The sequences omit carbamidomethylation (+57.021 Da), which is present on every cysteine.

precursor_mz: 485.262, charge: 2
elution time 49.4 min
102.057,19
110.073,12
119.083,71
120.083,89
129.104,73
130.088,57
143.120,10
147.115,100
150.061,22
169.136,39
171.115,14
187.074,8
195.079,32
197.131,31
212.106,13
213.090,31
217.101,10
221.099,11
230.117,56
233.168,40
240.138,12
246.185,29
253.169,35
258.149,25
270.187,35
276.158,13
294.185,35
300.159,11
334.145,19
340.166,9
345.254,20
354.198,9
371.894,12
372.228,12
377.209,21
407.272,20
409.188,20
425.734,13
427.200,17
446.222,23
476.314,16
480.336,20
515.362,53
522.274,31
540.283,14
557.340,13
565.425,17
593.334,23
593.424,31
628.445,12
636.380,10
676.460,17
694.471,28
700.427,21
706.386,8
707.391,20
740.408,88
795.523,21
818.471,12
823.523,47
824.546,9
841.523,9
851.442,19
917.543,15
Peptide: TQFGELFK
ID confidence: almost certain
Mods: none
Formula: C46H68N10O13
Calculated mass: 968.4967 Da
Share of listed intensity explained: 40%
Bonds covered: 5 of 7
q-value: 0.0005
Source protein: Single-stranded-DNA-specific exonuclease RecJ (recJ, A0AAW8R8G5)
Location: 672-679
Species: Carnobacterium divergens
Precursor neutral mass: 968.509 Da
Peak annotations:
mz,ion
147.115,y1
120.083,imm F
740.408,y6
129.104,y1-H2O
130.088,y1-NH3
230.117,b2
294.185,y2
213.090,b2-NH3
593.334,y5
407.272,y3
102.057,imm E
334.145,internal FGE
851.442,y7-NH3
212.106,b2-H2O
425.734,y7-H2O^2
300.159,internal GEL
Another precursor seems to contribute: TTHSIPDALGIVVK [z=3] - y2 246.185, b3 340.166, y3 345.254, b4 427.200, y5 515.362, b5 540.283, y6 628.445

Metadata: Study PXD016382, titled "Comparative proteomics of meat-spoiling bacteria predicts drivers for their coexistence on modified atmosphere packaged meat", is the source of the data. The digest was prepared with trypsin. Fragmentation was carried out by HCD, with Q Exactive HF-X as the instrument.